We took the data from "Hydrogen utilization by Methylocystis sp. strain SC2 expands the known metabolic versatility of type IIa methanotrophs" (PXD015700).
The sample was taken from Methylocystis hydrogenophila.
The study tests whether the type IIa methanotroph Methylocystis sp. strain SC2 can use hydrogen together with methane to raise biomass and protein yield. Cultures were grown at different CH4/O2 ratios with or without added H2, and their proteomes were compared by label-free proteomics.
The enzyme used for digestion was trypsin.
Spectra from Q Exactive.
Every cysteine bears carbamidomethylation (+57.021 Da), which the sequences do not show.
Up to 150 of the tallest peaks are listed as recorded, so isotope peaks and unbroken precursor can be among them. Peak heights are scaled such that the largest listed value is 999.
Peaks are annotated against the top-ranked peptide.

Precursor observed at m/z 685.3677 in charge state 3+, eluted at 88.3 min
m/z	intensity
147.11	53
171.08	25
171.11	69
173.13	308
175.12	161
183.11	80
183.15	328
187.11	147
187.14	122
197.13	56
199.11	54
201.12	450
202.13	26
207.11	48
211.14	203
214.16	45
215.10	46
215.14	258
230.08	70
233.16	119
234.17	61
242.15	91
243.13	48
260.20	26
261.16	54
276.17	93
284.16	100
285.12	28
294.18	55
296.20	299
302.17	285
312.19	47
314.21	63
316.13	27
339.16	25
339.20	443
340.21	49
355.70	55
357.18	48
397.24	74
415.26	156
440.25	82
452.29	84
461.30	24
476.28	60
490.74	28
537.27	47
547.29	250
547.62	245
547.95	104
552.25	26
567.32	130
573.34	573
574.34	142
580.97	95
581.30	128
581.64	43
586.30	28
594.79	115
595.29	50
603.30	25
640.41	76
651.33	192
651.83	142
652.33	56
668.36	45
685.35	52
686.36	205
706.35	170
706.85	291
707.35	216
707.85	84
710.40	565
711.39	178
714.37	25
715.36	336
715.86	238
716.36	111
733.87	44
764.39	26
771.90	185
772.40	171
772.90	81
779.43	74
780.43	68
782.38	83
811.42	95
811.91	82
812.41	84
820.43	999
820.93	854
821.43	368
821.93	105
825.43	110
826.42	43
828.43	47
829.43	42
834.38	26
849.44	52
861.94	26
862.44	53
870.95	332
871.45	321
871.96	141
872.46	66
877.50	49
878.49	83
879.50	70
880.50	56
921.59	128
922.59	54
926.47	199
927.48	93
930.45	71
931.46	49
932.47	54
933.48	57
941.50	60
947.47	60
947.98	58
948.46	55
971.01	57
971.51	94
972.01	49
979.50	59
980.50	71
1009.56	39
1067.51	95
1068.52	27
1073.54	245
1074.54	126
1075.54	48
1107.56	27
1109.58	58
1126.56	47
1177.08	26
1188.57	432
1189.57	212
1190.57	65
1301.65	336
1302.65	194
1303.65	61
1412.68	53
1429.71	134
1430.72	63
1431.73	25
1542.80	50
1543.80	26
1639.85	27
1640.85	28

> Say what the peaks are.
175.12 y1 +R, 276.17 y2 +T, 476.28 y4 +TV, 573.34 y5 +P, 710.40 y6 +H, 355.70 y6²⁺, 825.43 y7 +D, 926.47 y8 +T, 1073.54 y9 +F, 537.27 y9²⁺, 1188.57 y10 +D, 594.79 y10²⁺, 1301.65 y11 +L, 651.33 y11²⁺, 1429.71 y12 +Q, 715.36 y12²⁺, 1542.80 y13 +L, 771.90 y13²⁺, 1639.85 y14 +P, 820.43 y14²⁺, 870.95 y15²⁺ +T, 580.97 y15³⁺, 971.01 y17²⁺ +SI, 201.12 b2 +IS, 314.21 b3 +I, 415.26 b4 +T, 1412.68 y12-NH3, 706.35 y12-H2O²⁺, 706.85 y12-NH3²⁺, 811.42 y14-H2O²⁺, 861.94 y15-H2O²⁺, 862.44 y15-NH3²⁺, 183.11 b2-H2O, 296.20 b3-H2O, 397.24 b4-H2O, 173.13 a2, 171.11 internal TP-CO, 183.15 internal PL-CO, 187.14 internal IT-CO, 197.13 internal IT-H2O, 199.11 internal TP, 211.14 internal PL, 214.16 internal LQ-CO, 215.14 internal IT, 242.15 internal LQ, 284.16 internal SIT-H2O, 294.18 internal ITP-H2O, 302.17 internal SIT, 312.19 internal ITP, 339.20 internal PLQ, 357.18 internal QLD, 440.25 internal TPLQ, 452.29 internal PLQL, 567.32 internal PLQLD, 202.13 b2 iso1, 340.21 internal PLQ iso1, 574.34 y5 iso1, 581.30 y15³⁺ iso1, 581.64 y15³⁺ iso2, 595.29 y10²⁺ iso1, 651.83 y11²⁺ iso1, 652.33 y11²⁺ iso2, 707.35 y12-NH3²⁺ iso1, 707.85 y12-NH3²⁺ iso2, 715.86 y12²⁺ iso1, 716.36 y12²⁺ iso2, 772.40 y13²⁺ iso1, 811.91 y14-H2O²⁺ iso1, 812.41 y14-H2O²⁺ iso2, 820.93 y14²⁺ iso1, 821.43 y14²⁺ iso2, 821.93 y14²⁺ iso3, 826.42 y7 iso1, 871.45 y15²⁺ iso1, 871.96 y15²⁺ iso2, 872.46 y15²⁺ iso3, 927.48 y8 iso1, 971.51 y17²⁺ iso1, 972.01 y17²⁺ iso2, 1074.54 y9 iso1, 1075.54 y9 iso2, 1189.57 y10 iso1, 1190.57 y10 iso2, 1302.65 y11 iso1, 1303.65 y11 iso2, 1430.72 y12 iso1, 1431.73 y12 iso2, 1543.80 y13 iso1, 1640.85 y14 iso1

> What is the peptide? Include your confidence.
ISITPLQLDFTDHPTVTR - 0.99